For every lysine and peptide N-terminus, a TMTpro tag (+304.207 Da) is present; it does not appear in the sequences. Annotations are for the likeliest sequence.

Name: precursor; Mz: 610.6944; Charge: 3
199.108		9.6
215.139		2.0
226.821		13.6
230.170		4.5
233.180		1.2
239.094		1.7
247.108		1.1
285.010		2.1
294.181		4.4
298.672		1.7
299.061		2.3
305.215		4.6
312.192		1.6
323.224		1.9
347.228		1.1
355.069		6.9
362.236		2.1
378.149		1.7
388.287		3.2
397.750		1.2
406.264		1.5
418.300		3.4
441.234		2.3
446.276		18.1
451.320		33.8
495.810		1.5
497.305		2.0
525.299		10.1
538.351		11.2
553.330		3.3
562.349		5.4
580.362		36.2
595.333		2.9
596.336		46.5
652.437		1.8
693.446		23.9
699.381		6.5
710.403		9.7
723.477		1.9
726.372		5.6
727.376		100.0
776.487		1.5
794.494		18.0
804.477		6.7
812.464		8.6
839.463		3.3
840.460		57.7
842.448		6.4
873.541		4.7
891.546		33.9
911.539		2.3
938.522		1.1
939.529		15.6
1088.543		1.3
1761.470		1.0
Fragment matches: y1 +K = 451.320; y2 +E = 580.362; y3 +L = 693.446; y3^2+ = 347.228; y4 +T = 794.494; y4^2+ = 397.750; y5 +P = 891.546; y5^2+ = 446.276; y6^2+ +V = 495.810; b1 +G = 362.236; b2 +Y = 525.299; b3 +A = 596.336; b4 +M = 727.376; b5 +I = 840.460; b6 +V = 939.529; y2-18 = 562.349; y4-18 = 776.487; y5-18 = 873.541; a2 = 497.305; a4 = 699.381; a5 = 812.464; a6 = 911.539; internal PT = 199.108; internal TL = 215.139; internal PTL-18 = 294.181; internal PTL = 312.192; internal PTLE = 441.234; intact tag = 305.215
Shortlist:
1) GYAMIVPTLEK	0.99
Mass error: -0.2 ppm; Explained intensity: 82%; Cleavages seen: 10 of 10; Protein: D-amino acid dehydrogenase (dadA, Q6MQY0); Protein positions: 275-285; Residues the ladder does not order: none

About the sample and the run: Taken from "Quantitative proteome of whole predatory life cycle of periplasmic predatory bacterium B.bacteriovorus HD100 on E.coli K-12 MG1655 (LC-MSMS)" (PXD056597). The sample was prepared from Bdellovibrio bacteriovorus HD100. The sample: strain: HD100 and K-12 MG1655; material: cell pellet; genotype: wild type; medium: Ca/HEPES buffer. Proteins were subjected to digestion with trypsin. These spectra were measured on Orbitrap Fusion Lumos.